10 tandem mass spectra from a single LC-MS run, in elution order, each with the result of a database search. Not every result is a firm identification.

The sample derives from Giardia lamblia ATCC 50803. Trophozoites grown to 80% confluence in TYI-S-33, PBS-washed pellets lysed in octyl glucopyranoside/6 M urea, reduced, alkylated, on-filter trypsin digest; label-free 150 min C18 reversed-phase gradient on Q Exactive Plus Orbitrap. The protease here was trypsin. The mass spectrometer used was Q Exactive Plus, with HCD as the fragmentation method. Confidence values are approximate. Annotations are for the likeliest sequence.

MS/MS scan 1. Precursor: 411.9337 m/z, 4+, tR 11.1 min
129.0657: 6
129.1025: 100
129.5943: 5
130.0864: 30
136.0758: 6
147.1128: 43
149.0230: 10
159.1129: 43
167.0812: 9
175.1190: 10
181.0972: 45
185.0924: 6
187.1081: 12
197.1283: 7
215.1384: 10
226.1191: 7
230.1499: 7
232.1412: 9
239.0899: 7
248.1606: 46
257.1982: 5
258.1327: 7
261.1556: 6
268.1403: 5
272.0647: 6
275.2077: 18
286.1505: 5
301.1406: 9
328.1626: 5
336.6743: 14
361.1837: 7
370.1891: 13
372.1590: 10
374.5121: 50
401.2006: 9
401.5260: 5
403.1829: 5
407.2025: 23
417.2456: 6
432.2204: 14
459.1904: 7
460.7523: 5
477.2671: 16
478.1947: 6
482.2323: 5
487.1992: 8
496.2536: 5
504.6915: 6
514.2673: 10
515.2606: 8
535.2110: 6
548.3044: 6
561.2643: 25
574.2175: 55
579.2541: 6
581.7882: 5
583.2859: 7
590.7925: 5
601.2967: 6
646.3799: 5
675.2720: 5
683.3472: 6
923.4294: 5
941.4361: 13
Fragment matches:
mz,ion
147.1128,y1 +K
275.2077,y2 +K
477.2671,y4 +SD
548.3044,y5 +A
487.1992,y10^2
286.1505,b2 +ER
514.2673,b4 +LD
601.2967,b5 +S
129.1025,y1-H2O
130.0864,y1-NH3
257.1982,y2-H2O
129.5943,y2-NH3^2
187.1081,y3-NH3^2
478.1947,y10-H2O^2
268.1403,b2-H2O
496.2536,b4-H2O
583.2859,b5-H2O
504.6915,b10-H2O^2
Suggested sequence: ERLDSAGDGSAASDKK and a calcium ion in place of two protons (+37.947 Da), position not fixed by the fragments
P(correct): 90%
Next best: none
Species: Giardia intestinalis
Observed mass: 1643.706 Da

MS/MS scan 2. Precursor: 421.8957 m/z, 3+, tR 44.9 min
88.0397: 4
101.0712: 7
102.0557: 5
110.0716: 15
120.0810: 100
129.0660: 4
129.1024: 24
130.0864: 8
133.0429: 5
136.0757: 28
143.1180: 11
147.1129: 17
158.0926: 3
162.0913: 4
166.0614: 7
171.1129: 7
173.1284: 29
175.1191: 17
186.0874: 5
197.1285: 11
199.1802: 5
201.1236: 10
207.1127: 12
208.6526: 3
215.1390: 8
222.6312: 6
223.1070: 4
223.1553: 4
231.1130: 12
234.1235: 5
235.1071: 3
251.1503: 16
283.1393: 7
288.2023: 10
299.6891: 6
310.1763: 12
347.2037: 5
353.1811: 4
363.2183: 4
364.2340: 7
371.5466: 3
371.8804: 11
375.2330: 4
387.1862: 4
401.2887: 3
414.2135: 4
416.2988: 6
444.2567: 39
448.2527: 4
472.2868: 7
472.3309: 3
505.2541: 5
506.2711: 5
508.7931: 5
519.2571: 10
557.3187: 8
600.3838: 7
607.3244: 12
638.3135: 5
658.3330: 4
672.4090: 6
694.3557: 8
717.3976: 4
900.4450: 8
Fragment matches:
mz,ion
147.1129,y1 +K
310.1763,y2 +Y
638.3135,y5 +DNV
900.4450,y7 +YV
519.2571,y8^2 +H
364.2340,b3 +ILH
129.1024,y1-H2O
130.0864,y1-NH3
199.1802,a2
88.0397,immonium D
110.0716,immonium H
136.0757,immonium Y
Suggested sequence: ILHYVDNVYK
P(correct): 85%
Next best: something else (15%)
Modified residues: none
Theoretical neutral mass: 1262.6659 Da
Matched intensity: 23%
Bond coverage: 5 of 9
Species: Giardia intestinalis
Observed mass: 1262.665 Da
Order not fixed by the main ion series: Y4-V5, D6-V8

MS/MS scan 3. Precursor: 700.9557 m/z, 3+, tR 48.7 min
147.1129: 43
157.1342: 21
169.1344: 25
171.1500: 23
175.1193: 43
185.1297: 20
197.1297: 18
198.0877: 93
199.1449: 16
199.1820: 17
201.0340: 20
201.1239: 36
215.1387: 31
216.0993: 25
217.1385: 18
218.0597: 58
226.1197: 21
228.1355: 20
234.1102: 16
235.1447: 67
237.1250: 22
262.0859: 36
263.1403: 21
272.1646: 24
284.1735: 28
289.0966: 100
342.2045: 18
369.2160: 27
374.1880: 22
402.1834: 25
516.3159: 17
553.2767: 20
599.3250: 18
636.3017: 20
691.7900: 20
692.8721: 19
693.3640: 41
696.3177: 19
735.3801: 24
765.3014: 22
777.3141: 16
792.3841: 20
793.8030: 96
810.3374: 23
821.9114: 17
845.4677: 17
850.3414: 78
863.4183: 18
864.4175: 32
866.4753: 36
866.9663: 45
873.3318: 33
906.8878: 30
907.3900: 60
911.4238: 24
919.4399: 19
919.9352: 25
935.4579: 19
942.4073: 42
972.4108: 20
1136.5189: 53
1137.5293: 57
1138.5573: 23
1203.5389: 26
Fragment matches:
mz,ion
147.1129,y1 +K
284.1735,y2 +H
553.2767,y4 +PD(cam)
873.3318,y6 +C(cam)C(cam)
972.4108,y7 +V
765.3014,y11^2
793.8030,y12^2 +G
850.3414,y13^2 +L
906.8878,y14^2 +L
942.4073,y15^2 +A
218.0597,b2 +GC(cam)
289.0966,b3 +A
402.1834,b4 +L
374.1880,a4
907.3900,y14^2 M+1
Suggested sequence: GC(cam)ALLGMEC(cam)HVC(cam)C(cam)PD(cam)HK
P(correct): 65%
Next best: GC(cam)ALLGMEC(cam)HVC(cam)C(cam)PDH(cam)K (5%); something else (30%)
Localization is not certain.
Observed mass: 2099.845 Da

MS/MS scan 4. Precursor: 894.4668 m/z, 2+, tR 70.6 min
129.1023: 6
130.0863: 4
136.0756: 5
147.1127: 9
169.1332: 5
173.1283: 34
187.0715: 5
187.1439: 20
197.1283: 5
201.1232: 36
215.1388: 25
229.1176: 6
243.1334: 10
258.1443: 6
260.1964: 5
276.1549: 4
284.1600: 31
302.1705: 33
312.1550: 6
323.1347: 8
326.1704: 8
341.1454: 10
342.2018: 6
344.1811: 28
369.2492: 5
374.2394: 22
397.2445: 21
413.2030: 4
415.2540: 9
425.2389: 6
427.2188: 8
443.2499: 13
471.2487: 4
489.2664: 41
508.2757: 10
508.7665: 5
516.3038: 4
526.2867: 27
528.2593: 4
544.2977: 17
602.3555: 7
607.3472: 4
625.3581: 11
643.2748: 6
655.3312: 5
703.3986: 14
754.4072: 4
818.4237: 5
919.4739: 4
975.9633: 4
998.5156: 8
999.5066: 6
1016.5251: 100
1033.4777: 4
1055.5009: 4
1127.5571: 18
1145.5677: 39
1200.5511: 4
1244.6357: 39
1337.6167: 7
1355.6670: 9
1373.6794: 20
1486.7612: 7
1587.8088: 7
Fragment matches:
mz,ion
147.1127,y1 +K
260.1964,y2 +I
374.2394,y3 +N
489.2664,y4 +N(deam)
602.3555,y5 +I
703.3986,y6 +T
818.4237,y7 +D
919.4739,y8 +T
1016.5251,y9 +P
508.7665,y9^2
1145.5677,y10 +E
1244.6357,y11 +V
1373.6794,y12 +E
1486.7612,y13 +L
1587.8088,y14 +T
201.1232,b2 +TV
302.1705,b3 +T
415.2540,b4 +L
544.2977,b5 +E
129.1023,y1-H2O
130.0863,y1-NH3
998.5156,y9-H2O
999.5066,y9-NH3
1127.5571,y10-H2O
1355.6670,y12-H2O
284.1600,b3-H2O
397.2445,b4-H2O
526.2867,b5-H2O
625.3581,b6-H2O
173.1283,a2
516.3038,a5
187.1439,int(TL-CO)
197.1283,int(TL-H2O)
215.1388,int(TL)
229.1176,int(EV)
243.1334,int(LE)
326.1704,int(VEP)
342.2018,int(LEV)
344.1811,int(TLE)
427.2188,int(VEPT)
443.2499,int(VTLE)
Suggested sequence: TVTLEVEPTDTIN(deam)NIK
P(correct): 98%
Next best: none
Modified residues: deamidation on N13
Theoretical neutral mass: 1786.9200 Da
Matched intensity: 85%
Bond coverage: 14 of 15
Species: Giardia intestinalis
Observed mass: 1786.919 Da
Order not fixed by the main ion series: T1-V2

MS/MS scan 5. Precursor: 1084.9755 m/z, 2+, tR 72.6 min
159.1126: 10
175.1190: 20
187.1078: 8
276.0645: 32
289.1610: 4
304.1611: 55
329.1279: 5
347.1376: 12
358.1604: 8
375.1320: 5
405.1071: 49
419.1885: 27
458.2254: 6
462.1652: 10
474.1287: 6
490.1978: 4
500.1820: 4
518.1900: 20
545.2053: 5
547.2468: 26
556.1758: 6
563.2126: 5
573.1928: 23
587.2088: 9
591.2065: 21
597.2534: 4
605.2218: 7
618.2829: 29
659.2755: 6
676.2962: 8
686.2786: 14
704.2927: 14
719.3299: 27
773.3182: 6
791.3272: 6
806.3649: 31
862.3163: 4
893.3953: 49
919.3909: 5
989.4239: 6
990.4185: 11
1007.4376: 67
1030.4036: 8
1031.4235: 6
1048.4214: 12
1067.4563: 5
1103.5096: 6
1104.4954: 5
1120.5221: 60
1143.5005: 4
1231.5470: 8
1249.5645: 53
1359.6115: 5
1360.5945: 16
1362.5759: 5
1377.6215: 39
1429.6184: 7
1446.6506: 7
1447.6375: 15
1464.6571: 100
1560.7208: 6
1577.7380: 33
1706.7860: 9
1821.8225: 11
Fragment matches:
mz,ion
175.1190,y1 +R
304.1611,y2 +E
419.1885,y3 +D
547.2468,y4 +Q
618.2829,y5 +A
719.3299,y6 +T
806.3649,y7 +S
893.3953,y8 +S
1007.4376,y9 +N
1120.5221,y10 +L
1249.5645,y11 +E
1377.6215,y12 +Q
1464.6571,y13 +S
1577.7380,y14 +L
1706.7860,y15 +E
1821.8225,y16 +D
187.1078,b2 +SV
347.1376,b3 +C(cam)
462.1652,b4 +D
591.2065,b5 +E
704.2927,b6 +L
791.3272,b7 +S
1048.4214,b9 +QE
1362.5759,b12 +LNS
989.4239,y9-H2O
990.4185,y9-NH3
1231.5470,y11-H2O
1359.6115,y12-H2O
1360.5945,y12-NH3
1446.6506,y13-H2O
1447.6375,y13-NH3
1560.7208,y14-NH3
329.1279,b3-H2O
573.1928,b5-H2O
686.2786,b6-H2O
773.3182,b7-H2O
1143.5005,b10-H2O
159.1126,a2
563.2126,a5
676.2962,a6
276.0645,int(C(cam)D)
358.1604,int(DEL)
375.1320,int(VC(cam)D)
405.1071,int(C(cam)DE)
458.2254,int(ELSQ)
518.1900,int(C(cam)DEL)
Suggested sequence: SVC(cam)DELSQELNSSTAQDER picked at isotope +1
P(correct): 99%
Next best: none
Modified residues: carbamidomethylation on C3
Theoretical neutral mass: 2166.9335 Da
Matched intensity: 91%
Bond coverage: 17 of 18
Species: Giardia intestinalis
Observed mass: 2167.936 Da (M+1 peak)
Order not fixed by the main ion series: S1-V2

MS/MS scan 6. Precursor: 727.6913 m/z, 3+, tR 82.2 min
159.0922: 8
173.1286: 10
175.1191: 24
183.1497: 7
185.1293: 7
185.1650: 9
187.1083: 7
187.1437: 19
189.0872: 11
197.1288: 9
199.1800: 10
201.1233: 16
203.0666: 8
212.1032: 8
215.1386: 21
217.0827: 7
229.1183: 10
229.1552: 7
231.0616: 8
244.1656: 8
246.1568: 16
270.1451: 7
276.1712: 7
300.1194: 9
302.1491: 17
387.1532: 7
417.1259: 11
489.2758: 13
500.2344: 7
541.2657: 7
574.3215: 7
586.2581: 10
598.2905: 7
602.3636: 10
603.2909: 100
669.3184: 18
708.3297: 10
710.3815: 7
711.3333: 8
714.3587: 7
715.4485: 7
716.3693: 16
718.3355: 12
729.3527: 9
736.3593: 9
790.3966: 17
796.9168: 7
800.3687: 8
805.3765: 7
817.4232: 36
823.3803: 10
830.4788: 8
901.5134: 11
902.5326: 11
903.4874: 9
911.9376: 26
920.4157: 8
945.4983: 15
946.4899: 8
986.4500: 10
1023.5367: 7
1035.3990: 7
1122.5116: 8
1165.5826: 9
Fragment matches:
mz,ion
175.1191,y1 +R
246.1568,y2 +A
603.2909,y5 +PME
302.1491,y5^2
716.3693,y6 +L
817.4232,y7 +T
945.4983,y8 +Q
215.1386,b2 +LT
736.3593,b7
823.3803,b8 +S
1122.5116,b11 +PSD
586.2581,y5-NH3
714.3587,y13-NH3^2
197.1288,b2-H2O
718.3355,b7-H2O
805.3765,b8-H2O
187.1437,a2
187.1083,int(VS)
189.0872,int(TD-CO)
201.1233,int(DL-CO)
203.0666,int(SD)
217.0827,int(TD)
229.1183,int(DL)
300.1194,int(PSD)
387.1532,int(SPSD)
Suggested sequence: LTDGSYVSPSDLQTLPMEAR picked at isotope +1
P(correct): 99%
Next best: none
Modified residues: none
Theoretical neutral mass: 2179.0467 Da
Matched intensity: 53%
Bond coverage: 10 of 19
Species: Giardia intestinalis
Observed mass: 2180.052 Da (M+1 peak)
Order not fixed by the main ion series: L1-T2, D3-V7, P9-D11, P16-E18

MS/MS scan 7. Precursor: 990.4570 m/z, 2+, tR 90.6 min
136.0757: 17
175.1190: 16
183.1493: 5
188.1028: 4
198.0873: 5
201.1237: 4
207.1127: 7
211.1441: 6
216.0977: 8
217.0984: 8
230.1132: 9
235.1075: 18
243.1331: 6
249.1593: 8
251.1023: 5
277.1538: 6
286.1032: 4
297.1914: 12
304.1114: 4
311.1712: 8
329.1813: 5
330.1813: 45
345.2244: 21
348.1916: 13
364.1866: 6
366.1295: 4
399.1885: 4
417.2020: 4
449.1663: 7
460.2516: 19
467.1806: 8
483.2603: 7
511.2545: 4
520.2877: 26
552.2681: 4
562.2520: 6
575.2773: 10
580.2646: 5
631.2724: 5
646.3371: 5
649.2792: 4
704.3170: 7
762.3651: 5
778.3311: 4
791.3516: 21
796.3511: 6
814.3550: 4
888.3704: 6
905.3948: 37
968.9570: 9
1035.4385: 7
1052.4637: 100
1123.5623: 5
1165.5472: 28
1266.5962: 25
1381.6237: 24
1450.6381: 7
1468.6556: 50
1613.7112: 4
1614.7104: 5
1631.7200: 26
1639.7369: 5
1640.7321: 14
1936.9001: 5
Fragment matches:
mz,ion
175.1190,y1 +R
345.2244,y3 +AV
460.2516,y4 +D
575.2773,y5 +D
704.3170,y6 +E
791.3516,y7 +S
905.3948,y8 +N
1052.4637,y9 +F
1165.5472,y10 +I
1266.5962,y11 +T
1381.6237,y12 +D
1468.6556,y13 +S
1631.7200,y14 +Y
235.1075,b2 +FS
348.1916,b3 +I
511.2545,b4 +Y
814.3550,b7 +SDT
888.3704,y8-NH3
1035.4385,y9-NH3
1450.6381,y13-H2O
1613.7112,y14-H2O
217.0984,b2-H2O
330.1813,b3-H2O
796.3511,b7-H2O
207.1127,a2
483.2603,a4
201.1237,int(SI)
249.1593,int(IY-CO)
251.1023,int(YS)
277.1538,int(IY)
286.1032,int(SDT-H2O)
304.1114,int(SDT)
364.1866,int(SIY)
366.1295,int(YSD)
467.1806,int(YSDT)
136.0757,immonium Y
1614.7104,y14-H2O M+1
Suggested sequence: FSIYSDTIFNSEDDAVR picked at isotope +1
P(correct): 99%
Next best: none
Modified residues: none
Theoretical neutral mass: 1977.8956 Da
Matched intensity: 76%
Bond coverage: 14 of 16
Species: Giardia intestinalis
Observed mass: 1978.899 Da (M+1 peak)
Order not fixed by the main ion series: F1-S2, A15-V16

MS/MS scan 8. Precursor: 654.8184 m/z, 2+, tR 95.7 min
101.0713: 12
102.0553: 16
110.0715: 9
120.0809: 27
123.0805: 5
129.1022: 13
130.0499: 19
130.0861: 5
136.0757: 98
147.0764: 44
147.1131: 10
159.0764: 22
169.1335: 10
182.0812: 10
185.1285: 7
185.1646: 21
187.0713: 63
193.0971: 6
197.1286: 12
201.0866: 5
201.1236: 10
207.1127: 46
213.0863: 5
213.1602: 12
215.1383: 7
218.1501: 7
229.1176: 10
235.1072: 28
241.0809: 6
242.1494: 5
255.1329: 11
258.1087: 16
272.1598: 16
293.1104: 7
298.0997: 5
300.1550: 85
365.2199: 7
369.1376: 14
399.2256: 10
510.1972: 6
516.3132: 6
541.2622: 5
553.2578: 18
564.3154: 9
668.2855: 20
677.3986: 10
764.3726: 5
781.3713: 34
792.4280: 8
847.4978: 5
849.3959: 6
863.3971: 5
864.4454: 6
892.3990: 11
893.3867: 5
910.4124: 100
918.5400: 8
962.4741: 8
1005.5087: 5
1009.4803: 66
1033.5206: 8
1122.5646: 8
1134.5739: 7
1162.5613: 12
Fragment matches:
mz,ion
147.0764,y1 +Q
668.2855,y6
781.3713,y7 +I
910.4124,y8 +E
1009.4803,y9 +V
1122.5646,y10 +L
187.0713,b2 +DA
300.1550,b3 +L
399.2256,b4 +V
849.3959,b8
962.4741,b9 +I
1033.5206,b10 +A
1162.5613,b11 +E
130.0499,y1-NH3
258.1087,y2-H2O
892.3990,y8-H2O
893.3867,y8-NH3
159.0764,a2
272.1598,a3
185.1285,int(AL)
185.1646,int(LV-CO)
201.0866,int(AE)
201.1236,int(VE-CO)
213.1602,int(LV)
229.1176,int(VE)
101.0713,immonium Q
102.0553,immonium E
Suggested sequence: DALVEIDAIAEQ with a sodium ion in place of a proton (+21.982 Da) (unlocalised)
P(correct): 90%
Next best: none
Species: Giardia intestinalis
Observed mass: 1307.622 Da

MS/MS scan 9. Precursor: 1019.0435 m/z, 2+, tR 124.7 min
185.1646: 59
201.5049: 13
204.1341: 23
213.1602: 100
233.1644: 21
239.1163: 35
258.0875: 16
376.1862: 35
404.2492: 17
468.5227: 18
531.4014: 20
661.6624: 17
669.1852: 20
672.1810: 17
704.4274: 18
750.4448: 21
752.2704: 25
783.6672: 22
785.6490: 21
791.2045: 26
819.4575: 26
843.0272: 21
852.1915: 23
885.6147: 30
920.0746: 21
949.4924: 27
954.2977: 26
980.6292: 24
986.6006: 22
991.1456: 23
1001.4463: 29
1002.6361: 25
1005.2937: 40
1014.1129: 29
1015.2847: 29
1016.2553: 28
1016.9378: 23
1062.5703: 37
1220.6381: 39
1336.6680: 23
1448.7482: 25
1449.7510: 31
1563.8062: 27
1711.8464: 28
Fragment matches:
mz,ion
204.1341,y2 +GK
404.2492,y4 +SI
949.4924,y9
1062.5703,y10 +L
1220.6381,y12 +GT
1448.7482,y14 +LD
213.1602,b2 +LV
185.1646,a2
376.1862,int(IFD)
1449.7510,y14 M+1
Suggested sequence: LVIFDLDGTLSDTLESIGK picked at isotope +1
P(correct): 90%
Next best: none
Modified residues: none
Theoretical neutral mass: 2035.0725 Da
Matched intensity: 33%
Bond coverage: 7 of 18
Species: Giardia intestinalis
Observed mass: 2036.072 Da (M+1 peak)
Order not fixed by the main ion series: L1-V2, I3-D5, L6-D7, G8-T9, S11-E15, S16-I17, G18-K19

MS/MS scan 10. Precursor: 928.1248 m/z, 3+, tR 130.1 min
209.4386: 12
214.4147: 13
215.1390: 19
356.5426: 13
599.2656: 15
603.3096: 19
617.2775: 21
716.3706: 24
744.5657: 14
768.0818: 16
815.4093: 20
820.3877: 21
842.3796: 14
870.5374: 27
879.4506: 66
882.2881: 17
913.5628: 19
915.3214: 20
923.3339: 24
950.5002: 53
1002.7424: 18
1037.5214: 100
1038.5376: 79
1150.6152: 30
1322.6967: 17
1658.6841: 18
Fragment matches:
mz,ion
603.3096,y5
879.4506,y7 +YL
950.5002,y8 +A
1037.5214,y9 +S
1150.6152,y10 +L
1322.6967,y12 +TA
215.1390,b2 +TL
617.2775,b6
815.4093,b8 +VV
599.2656,b6-H2O
Suggested sequence: TLESDAVVAGGGC(cam)IETALSAYLEEVAR picked at isotope +1
P(correct): 90%
Next best: none
Modified residues: carbamidomethylation on C13
Theoretical neutral mass: 2780.3538 Da
Matched intensity: 51%
Bond coverage: 9 of 26
Species: Giardia intestinalis
Observed mass: 2781.353 Da (M+1 peak)
Order not fixed by the main ion series: T1-L2, E3-A6, A9-E15, T16-A17, Y21-L22, E23-R27